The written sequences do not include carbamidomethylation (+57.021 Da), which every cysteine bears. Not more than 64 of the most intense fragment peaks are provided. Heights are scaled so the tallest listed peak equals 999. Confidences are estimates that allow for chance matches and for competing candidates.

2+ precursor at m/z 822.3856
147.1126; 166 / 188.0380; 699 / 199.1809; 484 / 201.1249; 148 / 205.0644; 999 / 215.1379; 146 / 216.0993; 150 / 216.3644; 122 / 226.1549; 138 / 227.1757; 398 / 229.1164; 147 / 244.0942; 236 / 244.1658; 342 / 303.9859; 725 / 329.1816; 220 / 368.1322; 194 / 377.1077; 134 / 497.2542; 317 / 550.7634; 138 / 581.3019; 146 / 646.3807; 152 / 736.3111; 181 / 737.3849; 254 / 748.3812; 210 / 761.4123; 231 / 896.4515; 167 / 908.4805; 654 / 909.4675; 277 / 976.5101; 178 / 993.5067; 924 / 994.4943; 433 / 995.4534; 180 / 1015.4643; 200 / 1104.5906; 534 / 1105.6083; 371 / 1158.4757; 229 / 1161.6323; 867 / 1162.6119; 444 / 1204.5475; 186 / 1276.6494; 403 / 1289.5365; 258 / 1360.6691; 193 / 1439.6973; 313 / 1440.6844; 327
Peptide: GM(ox)YDGPVFDLTSTPK - near certain, 99%
Error: +1.1 ppm | Explained intensity: 37% | Bonds covered: 9 of 14 | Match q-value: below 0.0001 | Source protein: DPYSL3 protein (DPYSL3, A7MBI5) | Protein positions: 611-625 | Taxon: Bos taurus | Residues whose order the peaks leave open: G1-M2, P6-V7, L10-T13
Marked peaks: y1 (147.11); b2 (205.06); y2-H2O (226.15); y2 (244.17); b3 (368.13); y11^2 (581.30); y6 (646.38); b7 (736.31); y7 (761.41); y8 (908.48); y10 (1104.59); y11 (1161.63); y12 (1276.65); y13 (1439.70)

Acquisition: The sample is from Bos taurus. Experimental condition: material: hypothalamic arcuate nucleus. Proteolytic enzyme: trypsin. The instrument was Q Exactive HF, and the fragmentation method was HCD.